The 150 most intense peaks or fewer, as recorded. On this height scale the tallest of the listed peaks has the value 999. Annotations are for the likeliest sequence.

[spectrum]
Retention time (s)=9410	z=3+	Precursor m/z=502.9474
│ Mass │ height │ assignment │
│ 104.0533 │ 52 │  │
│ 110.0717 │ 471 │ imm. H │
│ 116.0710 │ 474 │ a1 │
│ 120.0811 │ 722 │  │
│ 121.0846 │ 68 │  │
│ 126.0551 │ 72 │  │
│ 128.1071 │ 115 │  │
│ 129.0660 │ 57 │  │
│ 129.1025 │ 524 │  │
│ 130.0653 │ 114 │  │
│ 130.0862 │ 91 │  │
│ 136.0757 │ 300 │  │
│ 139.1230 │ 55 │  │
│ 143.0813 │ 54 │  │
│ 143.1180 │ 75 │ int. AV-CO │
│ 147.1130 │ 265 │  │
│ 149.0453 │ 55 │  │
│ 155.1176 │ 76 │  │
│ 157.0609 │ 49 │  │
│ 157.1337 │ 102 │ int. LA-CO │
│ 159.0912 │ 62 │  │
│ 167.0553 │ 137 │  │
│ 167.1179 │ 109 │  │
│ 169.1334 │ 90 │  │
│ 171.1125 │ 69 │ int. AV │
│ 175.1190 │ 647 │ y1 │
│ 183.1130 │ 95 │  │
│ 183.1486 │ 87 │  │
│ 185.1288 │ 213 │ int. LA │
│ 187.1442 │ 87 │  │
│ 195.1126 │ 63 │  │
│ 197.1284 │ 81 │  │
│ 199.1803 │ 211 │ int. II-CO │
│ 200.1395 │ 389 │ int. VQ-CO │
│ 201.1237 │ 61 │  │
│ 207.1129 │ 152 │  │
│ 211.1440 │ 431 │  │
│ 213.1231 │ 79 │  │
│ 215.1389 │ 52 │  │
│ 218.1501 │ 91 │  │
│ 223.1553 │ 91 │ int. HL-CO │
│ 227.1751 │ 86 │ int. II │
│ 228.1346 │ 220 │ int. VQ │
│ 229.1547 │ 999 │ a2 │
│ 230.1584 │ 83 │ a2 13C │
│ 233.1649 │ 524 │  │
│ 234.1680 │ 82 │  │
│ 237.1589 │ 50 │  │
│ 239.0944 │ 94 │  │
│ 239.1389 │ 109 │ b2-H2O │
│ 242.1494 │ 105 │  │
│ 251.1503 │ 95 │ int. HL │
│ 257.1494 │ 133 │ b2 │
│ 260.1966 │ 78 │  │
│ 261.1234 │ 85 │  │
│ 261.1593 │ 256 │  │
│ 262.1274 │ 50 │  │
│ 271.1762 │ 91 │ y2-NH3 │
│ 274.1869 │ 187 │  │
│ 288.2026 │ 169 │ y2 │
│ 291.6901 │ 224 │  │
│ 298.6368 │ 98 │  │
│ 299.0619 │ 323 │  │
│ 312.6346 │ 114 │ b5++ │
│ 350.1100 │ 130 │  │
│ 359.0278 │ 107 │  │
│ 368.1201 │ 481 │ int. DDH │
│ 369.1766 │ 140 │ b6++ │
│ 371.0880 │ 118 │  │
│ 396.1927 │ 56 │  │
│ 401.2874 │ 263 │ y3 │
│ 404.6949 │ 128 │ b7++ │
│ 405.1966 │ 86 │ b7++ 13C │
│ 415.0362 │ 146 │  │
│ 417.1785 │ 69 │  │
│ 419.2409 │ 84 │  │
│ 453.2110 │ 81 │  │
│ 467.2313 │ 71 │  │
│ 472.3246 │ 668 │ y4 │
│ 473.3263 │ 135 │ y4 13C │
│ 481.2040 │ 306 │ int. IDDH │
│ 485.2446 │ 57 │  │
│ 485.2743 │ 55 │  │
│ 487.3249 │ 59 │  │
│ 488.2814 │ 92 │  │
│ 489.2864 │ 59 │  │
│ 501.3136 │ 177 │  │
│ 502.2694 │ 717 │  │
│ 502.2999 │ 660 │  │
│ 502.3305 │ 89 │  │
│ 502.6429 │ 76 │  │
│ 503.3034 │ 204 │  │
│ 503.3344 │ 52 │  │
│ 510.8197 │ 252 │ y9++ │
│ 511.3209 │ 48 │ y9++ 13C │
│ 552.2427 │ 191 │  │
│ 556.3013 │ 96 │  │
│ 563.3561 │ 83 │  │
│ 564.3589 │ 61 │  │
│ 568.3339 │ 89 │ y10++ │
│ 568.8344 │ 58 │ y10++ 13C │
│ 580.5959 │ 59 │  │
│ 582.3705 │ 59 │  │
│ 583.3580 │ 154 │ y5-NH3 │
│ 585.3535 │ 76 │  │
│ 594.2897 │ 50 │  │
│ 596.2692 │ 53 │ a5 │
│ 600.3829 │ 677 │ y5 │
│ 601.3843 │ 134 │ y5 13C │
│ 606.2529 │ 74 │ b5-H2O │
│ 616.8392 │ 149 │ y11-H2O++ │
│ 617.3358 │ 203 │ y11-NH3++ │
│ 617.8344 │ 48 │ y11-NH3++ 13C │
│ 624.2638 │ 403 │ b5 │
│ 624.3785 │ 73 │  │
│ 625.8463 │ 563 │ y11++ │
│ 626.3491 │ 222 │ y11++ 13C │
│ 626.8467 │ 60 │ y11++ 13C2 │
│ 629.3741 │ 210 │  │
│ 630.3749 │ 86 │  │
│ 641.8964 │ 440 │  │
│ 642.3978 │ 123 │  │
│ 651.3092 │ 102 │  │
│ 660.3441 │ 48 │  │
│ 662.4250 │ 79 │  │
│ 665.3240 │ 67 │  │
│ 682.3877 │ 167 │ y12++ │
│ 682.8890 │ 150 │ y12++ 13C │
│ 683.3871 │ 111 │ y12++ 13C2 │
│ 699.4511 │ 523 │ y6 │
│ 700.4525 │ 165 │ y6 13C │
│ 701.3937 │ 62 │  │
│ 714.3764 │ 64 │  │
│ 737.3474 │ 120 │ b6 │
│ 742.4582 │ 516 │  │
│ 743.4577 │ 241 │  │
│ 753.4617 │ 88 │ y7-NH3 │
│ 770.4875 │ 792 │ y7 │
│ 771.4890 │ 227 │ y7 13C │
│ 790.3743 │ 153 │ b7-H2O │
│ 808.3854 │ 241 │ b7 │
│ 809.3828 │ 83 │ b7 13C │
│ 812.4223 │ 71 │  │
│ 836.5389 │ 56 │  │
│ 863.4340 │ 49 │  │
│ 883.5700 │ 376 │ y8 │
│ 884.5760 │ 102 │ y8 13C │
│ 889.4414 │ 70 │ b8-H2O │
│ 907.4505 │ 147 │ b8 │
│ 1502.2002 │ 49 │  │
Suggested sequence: (+42.01)-TIDDHLAVQAIIR
Certainty: likely, 65%
Neutral mass: 1505.820 Da

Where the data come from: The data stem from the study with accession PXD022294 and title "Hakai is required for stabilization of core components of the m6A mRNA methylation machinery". Organism of origin: Drosophila melanogaster. Conditions of this sample: strain: S2R+; material: cells; genotype: control knockdown (lacZ dsRNA). Peptides were produced with trypsin as the protease. Spectra were acquired by HCD fragmentation; the instrument was Q Exactive Plus.